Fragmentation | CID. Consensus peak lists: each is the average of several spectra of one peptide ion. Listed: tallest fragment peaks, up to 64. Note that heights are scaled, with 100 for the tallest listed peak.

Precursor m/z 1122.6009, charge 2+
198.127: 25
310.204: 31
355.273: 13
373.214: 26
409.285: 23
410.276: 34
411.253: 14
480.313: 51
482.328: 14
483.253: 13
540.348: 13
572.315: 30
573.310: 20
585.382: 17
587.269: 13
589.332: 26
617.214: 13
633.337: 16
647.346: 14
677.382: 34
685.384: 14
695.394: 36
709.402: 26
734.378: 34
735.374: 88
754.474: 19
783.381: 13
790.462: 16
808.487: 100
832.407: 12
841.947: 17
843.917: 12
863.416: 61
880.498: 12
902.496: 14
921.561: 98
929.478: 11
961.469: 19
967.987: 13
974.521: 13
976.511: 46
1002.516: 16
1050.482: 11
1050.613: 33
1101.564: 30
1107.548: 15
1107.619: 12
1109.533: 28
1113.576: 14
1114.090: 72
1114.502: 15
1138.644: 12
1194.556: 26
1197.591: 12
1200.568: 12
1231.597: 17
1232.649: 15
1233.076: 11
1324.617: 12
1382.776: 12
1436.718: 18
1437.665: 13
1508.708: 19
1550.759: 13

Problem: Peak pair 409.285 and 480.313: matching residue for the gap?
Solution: The spacing comes out at 71.028. That corresponds to alanine (A), residue mass 71.037.

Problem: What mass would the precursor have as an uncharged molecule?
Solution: The expression (m/z − 1.00728) × 2 evaluates to 2243.187 Da.

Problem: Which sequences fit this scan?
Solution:
1) PVIVASQLLESMIEYPTPTR, probability 99%

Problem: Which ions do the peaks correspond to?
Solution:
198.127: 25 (?)
310.204: 31 (b3+)
355.273: 13 (?)
373.214: 26 (y3+)
409.285: 23 (b4+)
410.276: 34 (?)
411.253: 14 (?)
480.313: 51 (b5+)
482.328: 14 (?)
483.253: 13 (?)
540.348: 13 (?)
572.315: 30 (?)
573.310: 20 (?)
585.382: 17 (?)
587.269: 13 (?)
589.332: 26 (?)
617.214: 13 (?)
633.337: 16 (?)
647.346: 14 (?)
677.382: 34 (b7-H2O+)
685.384: 14 (?)
695.394: 36 (b7+)
709.402: 26 (?)
734.378: 34 (y6+)
735.374: 88 (?)
754.474: 19 (?)
783.381: 13 (?)
790.462: 16 (b8-H2O+)
808.487: 100 (b8+)
832.407: 12 (?)
841.947: 17 (?)
843.917: 12 (?)
863.416: 61 (y7+)
880.498: 12 (?)
902.496: 14 (?)
921.561: 98 (b9+)
929.478: 11 (?)
961.469: 19 (?)
967.987: 13 (y17++)
974.521: 13 (?)
976.511: 46 (y8+)
1002.516: 16 (?)
1050.482: 11 (?)
1050.613: 33 (b10+)
1101.564: 30 (?)
1107.548: 15 (y9+)
1107.619: 12 (?)
1109.533: 28 (?)
1113.576: 14 (prec-H2O++)
1114.090: 72 (prec-NH3++)
1114.502: 15 (?)
1138.644: 12 (?)
1194.556: 26 (y10+)
1197.591: 12 (?)
1200.568: 12 (?)
1231.597: 17 (?)
1232.649: 15 (?)
1233.076: 11 (?)
1324.617: 12 (?)
1382.776: 12 (?)
1436.718: 18 (y12+)
1437.665: 13 (?)
1508.708: 19 (?)
1550.759: 13 (?)

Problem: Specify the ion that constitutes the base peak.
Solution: mz=808.487; ion=b8+; description=the first 8 residues (PVIVASQL), charge 1+

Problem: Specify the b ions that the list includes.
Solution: b3, b4, b5, b7, b8, b9 and b10.

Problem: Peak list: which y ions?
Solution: y3, y6, y7, y8, y9, y10, y12 and y17.